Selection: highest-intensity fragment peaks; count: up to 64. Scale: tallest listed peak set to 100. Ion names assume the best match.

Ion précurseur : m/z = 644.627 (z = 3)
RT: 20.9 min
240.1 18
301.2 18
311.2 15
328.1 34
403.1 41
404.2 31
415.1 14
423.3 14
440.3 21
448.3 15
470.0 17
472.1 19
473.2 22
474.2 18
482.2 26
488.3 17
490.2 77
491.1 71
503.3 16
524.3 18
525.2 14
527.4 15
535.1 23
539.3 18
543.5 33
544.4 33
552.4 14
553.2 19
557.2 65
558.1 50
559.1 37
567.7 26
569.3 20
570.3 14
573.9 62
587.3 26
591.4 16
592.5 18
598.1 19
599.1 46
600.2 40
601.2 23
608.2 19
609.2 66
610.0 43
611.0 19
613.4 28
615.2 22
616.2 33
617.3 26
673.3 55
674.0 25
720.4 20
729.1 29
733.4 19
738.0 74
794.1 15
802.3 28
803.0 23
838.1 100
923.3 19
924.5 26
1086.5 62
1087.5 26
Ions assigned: 240.1 -> b(2)-18, 301.2 -> a(3), 311.2 -> b(3)-18, 472.1 -> b(8)^2, 503.3 -> y(4), 527.4 -> b(9)-18^2, 569.3 -> b(5)-18, 573.9 -> y(9)^2, 587.3 -> b(5), 591.4 -> b(10)-18^2, 609.2 -> y(10)^2, 615.2 -> y(5)-17, 673.3 -> y(11)^2, 733.4 -> y(6), 738.0 -> y(12)^2, 802.3 -> y(13)^2, 838.1 -> y(14)^2
Peptide matches:
1. EQAEEQAREQTEEQAR (confidence 99%)
Elemental formula: C75H122N26O34; Bonds covered: 9 of 15; Measured neutral mass: 1930.859 Da; Residues whose order the peaks leave open: E1-Q2, E9-Q10, T11-E12, E13-R16

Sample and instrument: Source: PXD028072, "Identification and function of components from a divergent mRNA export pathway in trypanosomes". Sample species: Trypanosoma cruzi Dm28c. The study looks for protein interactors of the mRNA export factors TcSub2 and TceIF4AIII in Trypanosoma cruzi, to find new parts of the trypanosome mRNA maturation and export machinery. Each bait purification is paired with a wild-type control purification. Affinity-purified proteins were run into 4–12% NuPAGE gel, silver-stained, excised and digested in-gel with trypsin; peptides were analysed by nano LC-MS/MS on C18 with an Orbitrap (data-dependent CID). Experimental condition: strain: Dm28c; treatment: pull-down bait TceIF4AIII. Protein cleavage by trypsin. Instrument for these spectra: LTQ Orbitrap XL ETD. Fragment masses are of low resolution, good to about 0.5 m/z.